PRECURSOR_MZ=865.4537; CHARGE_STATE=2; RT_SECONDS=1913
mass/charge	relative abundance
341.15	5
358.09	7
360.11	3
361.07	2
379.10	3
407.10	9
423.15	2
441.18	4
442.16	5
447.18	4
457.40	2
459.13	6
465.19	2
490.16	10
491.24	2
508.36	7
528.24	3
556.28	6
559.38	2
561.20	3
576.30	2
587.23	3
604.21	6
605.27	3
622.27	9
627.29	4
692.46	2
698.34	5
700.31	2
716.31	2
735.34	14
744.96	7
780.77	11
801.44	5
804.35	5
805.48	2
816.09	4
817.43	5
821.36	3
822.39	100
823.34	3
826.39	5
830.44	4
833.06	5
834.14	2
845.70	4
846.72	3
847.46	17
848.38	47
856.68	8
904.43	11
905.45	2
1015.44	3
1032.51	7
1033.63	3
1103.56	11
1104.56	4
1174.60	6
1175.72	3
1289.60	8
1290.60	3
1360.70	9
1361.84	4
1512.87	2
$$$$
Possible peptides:
1. VAAKADAAQSTANEALAK (confidence 0.90)
Mods: none | Monoisotopic mass: 1728.9006 Da | Explained intensity: 28% | Bonds covered: 12 of 17 | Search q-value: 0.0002 | Protein match: Lipoprotein (BAE27_07900, A0A1E7YZ59) | Residues: 31-48 | Species: Acidithiobacillus caldus | Measured neutral mass: 1728.893 Da | Residues whose order the peaks leave open: A12-L16, A17-K18
What each peak is: b5-H2O at 423.15; b5 at 441.18; a6 at 528.24; b6 at 556.28; y7 at 716.31; y15²⁺ at 744.96; y16²⁺ at 780.77; y17²⁺ at 816.09; y8 at 817.43; b9 at 826.39; y9 at 904.43; y9 M+1 at 905.45; y10-NH3 at 1015.44; y10 at 1032.51; y10 M+1 at 1033.63; y11 at 1103.56; y11 M+1 at 1104.56; y12 at 1174.60; y12 M+1 at 1175.72; y13 at 1289.60; y13 M+1 at 1290.60; y14 at 1360.70; y14 M+1 at 1361.84; b16 at 1512.87

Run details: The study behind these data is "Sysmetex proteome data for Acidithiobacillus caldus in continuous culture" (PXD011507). Species of origin: Acidithiobacillus caldus. Peptides were produced with trypsin as the protease. The measurements used LTQ Orbitrap Elite as the mass spectrometer and CID for fragmentation. MS2 resolution: low (0.5 m/z tolerance).